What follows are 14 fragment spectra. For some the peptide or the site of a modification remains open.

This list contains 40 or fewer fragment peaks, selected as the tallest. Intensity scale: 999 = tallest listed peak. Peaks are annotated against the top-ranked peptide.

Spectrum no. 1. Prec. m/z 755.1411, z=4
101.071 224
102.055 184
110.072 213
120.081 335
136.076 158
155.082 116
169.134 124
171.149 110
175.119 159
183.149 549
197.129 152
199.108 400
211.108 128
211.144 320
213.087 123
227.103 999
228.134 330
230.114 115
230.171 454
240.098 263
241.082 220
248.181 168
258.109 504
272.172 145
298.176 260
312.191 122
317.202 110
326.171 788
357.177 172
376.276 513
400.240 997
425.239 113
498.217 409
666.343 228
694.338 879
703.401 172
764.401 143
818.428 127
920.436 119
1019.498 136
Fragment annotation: -
Proposed sequence: no reliable match

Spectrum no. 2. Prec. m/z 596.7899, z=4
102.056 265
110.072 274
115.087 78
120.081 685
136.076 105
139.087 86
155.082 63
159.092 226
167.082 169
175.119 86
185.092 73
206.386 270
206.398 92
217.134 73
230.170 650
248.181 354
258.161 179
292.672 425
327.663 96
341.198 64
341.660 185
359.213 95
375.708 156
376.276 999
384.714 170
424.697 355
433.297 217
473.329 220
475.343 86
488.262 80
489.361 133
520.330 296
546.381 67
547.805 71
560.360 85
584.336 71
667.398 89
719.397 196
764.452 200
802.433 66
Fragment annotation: -
Proposed sequence: none found

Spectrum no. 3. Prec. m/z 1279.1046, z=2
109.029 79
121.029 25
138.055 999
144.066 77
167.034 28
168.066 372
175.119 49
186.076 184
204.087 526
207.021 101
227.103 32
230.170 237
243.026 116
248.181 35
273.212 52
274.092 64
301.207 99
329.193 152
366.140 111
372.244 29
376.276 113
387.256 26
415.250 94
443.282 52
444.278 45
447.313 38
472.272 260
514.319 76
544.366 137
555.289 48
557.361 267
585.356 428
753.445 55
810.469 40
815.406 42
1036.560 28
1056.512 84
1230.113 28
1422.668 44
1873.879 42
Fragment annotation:
y1 +R: 175.12
y3 +GP: 329.19
y5 +PE: 555.29
y7 +PY: 815.41
y10 +PGS: 1056.51
b1 +[+229.1629]-A: 301.21
b2 +N: 415.25
b3 +G: 472.27
b4 +L: 585.36
b6 +PA: 753.45
b7 +G: 810.47
b9 +PE: 1036.56
y14-H3PO4: 1422.67
y19-H3PO4: 1873.88
a1: 273.21
a2: 387.26
a3: 444.28
a4: 557.36
tag ion: 230.17
Proposed sequence: [+229.1629]-ANGLPAGPEPAS[+79.9663]EPGSPYPEGPR via the M+1 peak
Conf.: 0.80
Competing matches: [+229.1629]-ANGLPAGPEPASEPGS[+79.9663]PYPEGPR via the M+1 peak, 0.15
These differ only in where the modification sits.
Protein: Pleckstrin homology domain-containing family A member 6 (PLEKHA6, Q9Y2H5)
Residues: 236-258
Species: Homo sapiens

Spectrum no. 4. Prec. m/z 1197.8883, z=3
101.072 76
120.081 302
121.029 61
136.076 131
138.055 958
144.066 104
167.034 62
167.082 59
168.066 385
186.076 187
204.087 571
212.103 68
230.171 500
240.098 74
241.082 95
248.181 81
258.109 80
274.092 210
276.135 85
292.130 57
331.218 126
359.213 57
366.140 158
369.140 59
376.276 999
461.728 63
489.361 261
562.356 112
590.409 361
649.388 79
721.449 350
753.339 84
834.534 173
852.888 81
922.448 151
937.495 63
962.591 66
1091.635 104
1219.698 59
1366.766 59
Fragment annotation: -
Proposed sequence: unidentified

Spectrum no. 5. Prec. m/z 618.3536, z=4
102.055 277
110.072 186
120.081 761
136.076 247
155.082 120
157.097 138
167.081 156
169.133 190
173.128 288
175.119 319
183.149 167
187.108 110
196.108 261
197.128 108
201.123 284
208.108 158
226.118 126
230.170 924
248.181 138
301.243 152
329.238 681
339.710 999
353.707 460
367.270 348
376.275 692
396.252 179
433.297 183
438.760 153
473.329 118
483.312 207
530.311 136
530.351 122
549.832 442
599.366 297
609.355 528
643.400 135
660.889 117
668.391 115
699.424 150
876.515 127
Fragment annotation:
y1 +K[+229.1629]: 376.28
y2^2+ +K[+229.1629]: 367.27
y5^2+ +YSD: 549.83
y6^2+ +V: 599.37
y8^2+ +SL: 699.42
b1 +[+229.1629]-V: 329.24
b3 +PG: 483.31
b5-H3PO4: 609.36
b8-H3PO4: 876.52
a1: 301.24
Imm-Y: 136.08
tag ion: 230.17
Proposed sequence: [+229.1629]-VPGGS[+79.9663]PLGVSLVYSDK[+229.1629]K[+229.1629]
Conf.: 0.99
Theoretical neutral mass: 2469.3853 Da
Bonds covered: 7 of 16
Protein: Protein capicua homolog (CIC, Q96RK0)
Residues: 1626-1642
Species: Homo sapiens
Residues the ladder does not order: P2-G3, G4-V9, S10-L11, Y13-D15

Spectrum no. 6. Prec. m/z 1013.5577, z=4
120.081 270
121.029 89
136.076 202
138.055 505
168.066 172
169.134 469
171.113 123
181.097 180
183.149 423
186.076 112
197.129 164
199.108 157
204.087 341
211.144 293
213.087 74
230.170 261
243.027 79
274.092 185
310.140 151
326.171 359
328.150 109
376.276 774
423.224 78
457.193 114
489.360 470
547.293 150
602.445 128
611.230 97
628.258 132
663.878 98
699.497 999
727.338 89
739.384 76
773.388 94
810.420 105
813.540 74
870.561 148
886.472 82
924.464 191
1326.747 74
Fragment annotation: -
Proposed sequence: no reliable match

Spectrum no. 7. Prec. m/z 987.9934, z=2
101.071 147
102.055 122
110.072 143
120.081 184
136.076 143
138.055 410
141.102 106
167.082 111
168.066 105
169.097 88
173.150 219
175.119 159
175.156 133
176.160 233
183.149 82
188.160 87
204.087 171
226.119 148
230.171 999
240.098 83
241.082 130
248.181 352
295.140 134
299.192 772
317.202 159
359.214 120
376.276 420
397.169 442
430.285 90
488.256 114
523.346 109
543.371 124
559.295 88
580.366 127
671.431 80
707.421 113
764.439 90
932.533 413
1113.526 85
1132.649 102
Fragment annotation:
y1 +K[+229.1629]: 376.28
y2 +F: 523.35
y3 +G: 580.37
b1 +[+229.1629]-E: 359.21
b2 +E: 488.26
b3 +A: 559.30
b8-H3PO4: 1113.53
Imm-Q: 101.07
Imm-E: 102.06
Imm-F: 120.08
tag ion: 230.17
Proposed sequence: [+229.1629]-EEAQS[+79.9663]LEDLAGFK[+229.1629]
Conf.: 0.99
Theoretical neutral mass: 1973.9753 Da
Bonds covered: 6 of 12
Protein: Proliferation marker protein Ki-67 (MKI67, P46013)
Species: Homo sapiens
Residues the ladder does not order: Q4-A10

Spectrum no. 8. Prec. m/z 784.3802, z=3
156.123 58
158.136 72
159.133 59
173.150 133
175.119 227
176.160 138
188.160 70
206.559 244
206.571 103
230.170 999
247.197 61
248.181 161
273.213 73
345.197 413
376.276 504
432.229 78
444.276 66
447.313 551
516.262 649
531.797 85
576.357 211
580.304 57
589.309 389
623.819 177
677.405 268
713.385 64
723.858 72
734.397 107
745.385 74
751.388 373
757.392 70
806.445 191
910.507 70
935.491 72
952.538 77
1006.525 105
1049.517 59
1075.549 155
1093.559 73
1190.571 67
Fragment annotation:
y1 +K[+229.1629]: 376.28
y2 +A: 447.31
y3 +E: 576.36
y4 +T: 677.41
y5 +E: 806.45
y6 +E: 935.49
y7 +A: 1006.53
b1 +[+229.1629]-D: 345.20
b2 +S: 432.23
b6^2+: 531.80
b7^2+ +D: 589.31
y8-H3PO4: 1075.55
y9-H3PO4: 1190.57
b7-H2O^2+: 580.30
b8-H3PO4^2+: 623.82
b10-H3PO4^2+: 723.86
parent-H3PO4^3+: 751.39
tag ion: 230.17
Proposed sequence: [+229.1629]-DSSK[+229.1629]GEDS[+79.9663]AEETEAK[+229.1629] via the M+1 peak
Conf.: 0.95
Theoretical neutral mass: 2349.1193 Da
Bonds covered: 11 of 14
Protein: Interleukin enhancer-binding factor 3 (ILF3, Q12906)
Residues: 475-489
Species: Homo sapiens
Residues the ladder does not order: S3-E6

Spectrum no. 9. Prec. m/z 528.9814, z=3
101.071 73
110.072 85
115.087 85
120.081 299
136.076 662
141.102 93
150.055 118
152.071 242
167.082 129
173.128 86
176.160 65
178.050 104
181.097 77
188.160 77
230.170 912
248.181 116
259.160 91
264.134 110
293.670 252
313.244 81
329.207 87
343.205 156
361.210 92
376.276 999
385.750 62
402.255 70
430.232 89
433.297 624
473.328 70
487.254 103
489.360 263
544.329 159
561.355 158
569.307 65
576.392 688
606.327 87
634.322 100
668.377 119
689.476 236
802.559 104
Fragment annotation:
y1 +K[+229.1629]: 376.28
y2 +L: 489.36
y3 +S: 576.39
y4 +I: 689.48
y5 +L: 802.56
b1 +[+229.1629]-M: 361.21
b2^2+ +R: 259.16
b3-H3PO4^2+: 293.67
b4-H3PO4^2+: 343.21
tag ion: 230.17
Proposed sequence: [+229.1629]-MRS[+79.9663]VLISLK[+229.1629]
Conf.: 0.99
Theoretical neutral mass: 1583.9240 Da
Bonds covered: 7 of 8
Protein: Clathrin light chain A (CLTA, P09496)
Residues: 234-242
Species: Homo sapiens
Residues the ladder does not order: S3-V4

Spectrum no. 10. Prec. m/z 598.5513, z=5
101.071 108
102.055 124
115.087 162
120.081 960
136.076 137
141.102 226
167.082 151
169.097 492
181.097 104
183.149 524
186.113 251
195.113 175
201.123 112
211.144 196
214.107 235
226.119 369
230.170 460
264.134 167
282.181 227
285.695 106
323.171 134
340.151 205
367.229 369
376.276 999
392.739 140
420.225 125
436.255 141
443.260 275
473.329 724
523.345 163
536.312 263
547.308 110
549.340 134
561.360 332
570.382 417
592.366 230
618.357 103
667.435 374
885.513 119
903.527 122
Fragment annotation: -
Proposed sequence: unidentified

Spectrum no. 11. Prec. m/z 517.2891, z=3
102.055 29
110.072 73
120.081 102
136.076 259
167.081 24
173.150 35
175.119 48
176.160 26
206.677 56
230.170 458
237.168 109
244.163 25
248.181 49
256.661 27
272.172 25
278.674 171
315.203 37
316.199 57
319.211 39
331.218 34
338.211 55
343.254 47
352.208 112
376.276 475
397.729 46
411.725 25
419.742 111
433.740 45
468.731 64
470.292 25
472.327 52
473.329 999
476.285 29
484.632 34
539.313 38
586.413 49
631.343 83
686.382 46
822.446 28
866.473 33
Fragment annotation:
y1 +K[+229.1629]: 376.28
y2 +P: 473.33
y2^2+: 237.17
y3 +L: 586.41
b2^2+ +[+229.1629]-RT: 244.16
b2-NH3: 470.29
b3-H3PO4^2+: 278.67
b4-H3PO4^2+: 352.21
b5-H3PO4: 866.47
b5-H3PO4^2+: 433.74
parent-H3PO4^3+: 484.63
Imm-F: 120.08
Imm-Y: 136.08
tag ion: 230.17
Proposed sequence: [+229.1629]-RTS[+79.9663]FYLPK[+229.1629]
Conf.: 0.95
Theoretical neutral mass: 1548.8471 Da
Bonds covered: 4 of 7
Protein: Ras association domain-containing protein 1 (RASSF1, Q9NS23)
Residues: 205-212
Species: Homo sapiens
Residues the ladder does not order: R1-T2, S3-Y5

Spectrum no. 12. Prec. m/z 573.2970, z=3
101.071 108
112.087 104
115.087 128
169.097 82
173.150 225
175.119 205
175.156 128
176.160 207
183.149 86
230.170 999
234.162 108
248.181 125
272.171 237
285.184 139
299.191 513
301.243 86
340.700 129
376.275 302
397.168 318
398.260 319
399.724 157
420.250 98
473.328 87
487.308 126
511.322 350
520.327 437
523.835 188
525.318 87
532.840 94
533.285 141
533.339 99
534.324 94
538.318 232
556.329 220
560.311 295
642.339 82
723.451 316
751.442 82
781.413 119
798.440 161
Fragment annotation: -
Proposed sequence: unknown

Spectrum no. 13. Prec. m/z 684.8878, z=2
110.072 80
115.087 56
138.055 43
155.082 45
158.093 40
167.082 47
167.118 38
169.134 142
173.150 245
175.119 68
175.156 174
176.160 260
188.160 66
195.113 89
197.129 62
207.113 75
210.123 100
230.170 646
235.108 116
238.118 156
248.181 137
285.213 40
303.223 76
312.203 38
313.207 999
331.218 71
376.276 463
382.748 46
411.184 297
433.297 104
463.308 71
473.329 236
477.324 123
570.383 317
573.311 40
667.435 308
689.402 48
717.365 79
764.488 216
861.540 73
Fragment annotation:
y1 +K[+229.1629]: 376.28
y2 +P: 473.33
y3 +P: 570.38
y4 +P: 667.44
y5 +P: 764.49
y5^2+: 382.75
y6 +P: 861.54
b1 +[+229.1629]-T[+79.9663]: 411.18
tag ion: 230.17
Proposed sequence: [+229.1629]-T[+79.9663]PPPPPPK[+229.1629]
Conf.: 0.99
Theoretical neutral mass: 1367.7620 Da
Bonds covered: 7 of 7
Protein: Dedicator of cytokinesis protein 1 (DOCK1, Q14185)
Residues: 1844-1851
Species: Homo sapiens
Residues the ladder does not order: none

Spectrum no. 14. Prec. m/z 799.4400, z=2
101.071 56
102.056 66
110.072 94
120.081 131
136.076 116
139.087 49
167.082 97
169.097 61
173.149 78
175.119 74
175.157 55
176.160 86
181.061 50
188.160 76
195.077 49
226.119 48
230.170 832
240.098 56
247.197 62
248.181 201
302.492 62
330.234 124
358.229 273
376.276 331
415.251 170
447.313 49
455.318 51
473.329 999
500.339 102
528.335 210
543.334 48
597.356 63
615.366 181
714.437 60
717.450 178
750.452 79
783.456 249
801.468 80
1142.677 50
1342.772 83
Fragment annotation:
y1 +K[+229.1629]: 376.28
y2 +P: 473.33
y4 +PF: 717.45
b1 +[+229.1629]-Q: 358.23
b2 +G: 415.25
b3 +L: 528.34
b4 +S: 615.37
b5 +V: 714.44
y2-H2O: 455.32
y8-H3PO4^2+: 543.33
y9-H3PO4: 1142.68
b4-H2O: 597.36
b6-H3PO4: 783.46
a1: 330.23
a3: 500.34
parent-H3PO4^2+: 750.45
Imm-Q: 101.07
Imm-F: 120.08
tag ion: 230.17
Proposed sequence: [+229.1629]-QGLSVS[+79.9663]PFPK[+229.1629]
Conf.: 0.99
Theoretical neutral mass: 1596.8682 Da
Bonds covered: 8 of 9
Protein: Histone-lysine N-methyltransferase ASH1L (ASH1L, Q9NR48)
Residues: 879-888
Species: Homo sapiens
Residues the ladder does not order: P7-F8

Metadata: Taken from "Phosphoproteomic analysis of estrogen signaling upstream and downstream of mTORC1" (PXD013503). Sample: Homo sapiens. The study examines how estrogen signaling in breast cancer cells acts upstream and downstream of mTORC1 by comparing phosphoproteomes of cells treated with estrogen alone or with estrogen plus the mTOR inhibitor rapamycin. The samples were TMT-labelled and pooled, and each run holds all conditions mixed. Spectrometer: Q Exactive.